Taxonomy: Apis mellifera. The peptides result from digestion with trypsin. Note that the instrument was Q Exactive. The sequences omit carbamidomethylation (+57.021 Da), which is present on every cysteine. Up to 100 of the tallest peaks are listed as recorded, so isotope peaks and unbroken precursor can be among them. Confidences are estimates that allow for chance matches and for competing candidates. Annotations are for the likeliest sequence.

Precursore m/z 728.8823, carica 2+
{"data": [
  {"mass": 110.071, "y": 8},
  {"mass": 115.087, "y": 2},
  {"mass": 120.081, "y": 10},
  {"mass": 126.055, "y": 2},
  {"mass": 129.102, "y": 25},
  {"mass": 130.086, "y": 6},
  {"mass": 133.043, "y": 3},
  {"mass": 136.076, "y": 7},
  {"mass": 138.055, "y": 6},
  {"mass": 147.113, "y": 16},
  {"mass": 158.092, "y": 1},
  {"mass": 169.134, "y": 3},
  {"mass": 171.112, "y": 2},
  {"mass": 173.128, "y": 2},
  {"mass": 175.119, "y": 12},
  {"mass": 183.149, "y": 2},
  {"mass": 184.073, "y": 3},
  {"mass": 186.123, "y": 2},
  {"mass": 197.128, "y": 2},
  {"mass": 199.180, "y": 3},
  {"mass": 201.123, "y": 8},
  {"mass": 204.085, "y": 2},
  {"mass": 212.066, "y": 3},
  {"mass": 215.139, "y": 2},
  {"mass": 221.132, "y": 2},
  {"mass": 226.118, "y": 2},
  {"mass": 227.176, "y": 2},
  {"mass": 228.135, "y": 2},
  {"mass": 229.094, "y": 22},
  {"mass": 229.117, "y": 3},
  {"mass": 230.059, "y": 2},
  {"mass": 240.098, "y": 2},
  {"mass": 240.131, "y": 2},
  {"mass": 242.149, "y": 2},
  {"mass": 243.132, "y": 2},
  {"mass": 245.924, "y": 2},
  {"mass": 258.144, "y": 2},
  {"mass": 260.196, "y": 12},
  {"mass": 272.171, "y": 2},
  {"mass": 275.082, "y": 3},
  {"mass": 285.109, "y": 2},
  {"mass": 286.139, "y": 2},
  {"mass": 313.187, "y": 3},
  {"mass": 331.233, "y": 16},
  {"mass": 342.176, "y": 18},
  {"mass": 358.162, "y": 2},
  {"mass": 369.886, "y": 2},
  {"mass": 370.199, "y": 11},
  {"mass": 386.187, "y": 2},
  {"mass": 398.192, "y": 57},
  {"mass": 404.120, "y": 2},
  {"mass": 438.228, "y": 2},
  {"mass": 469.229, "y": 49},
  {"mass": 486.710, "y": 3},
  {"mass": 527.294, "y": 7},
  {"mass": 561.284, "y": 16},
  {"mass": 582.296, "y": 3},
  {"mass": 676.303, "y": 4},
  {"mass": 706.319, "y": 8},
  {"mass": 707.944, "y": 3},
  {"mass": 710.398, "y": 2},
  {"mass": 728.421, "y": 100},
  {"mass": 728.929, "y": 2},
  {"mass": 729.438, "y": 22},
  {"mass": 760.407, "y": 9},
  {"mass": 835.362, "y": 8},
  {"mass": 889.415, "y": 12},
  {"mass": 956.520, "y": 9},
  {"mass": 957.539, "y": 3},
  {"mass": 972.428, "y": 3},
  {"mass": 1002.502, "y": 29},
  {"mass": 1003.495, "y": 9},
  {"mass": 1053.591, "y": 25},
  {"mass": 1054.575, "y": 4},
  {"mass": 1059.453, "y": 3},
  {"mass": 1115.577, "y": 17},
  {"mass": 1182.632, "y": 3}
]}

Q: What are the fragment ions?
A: 175.119 is y1 | 561.284 is y5 | 676.303 is y6 | 889.415 is y8 | 1002.502 is y9 | 1115.577 is y10 | 229.094 is b2 | 342.176 is b3 | 158.092 is y1-NH3 | 386.187 is y3-NH3 | 212.066 is b2-NH3 | 438.228 is b4-NH3

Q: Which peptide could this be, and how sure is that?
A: NNLILNVDGTPMR (confidence 99%)

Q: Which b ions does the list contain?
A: b2 and b3.

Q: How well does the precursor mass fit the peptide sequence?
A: Computed m/z 728.8825, giving -0.2 ppm error.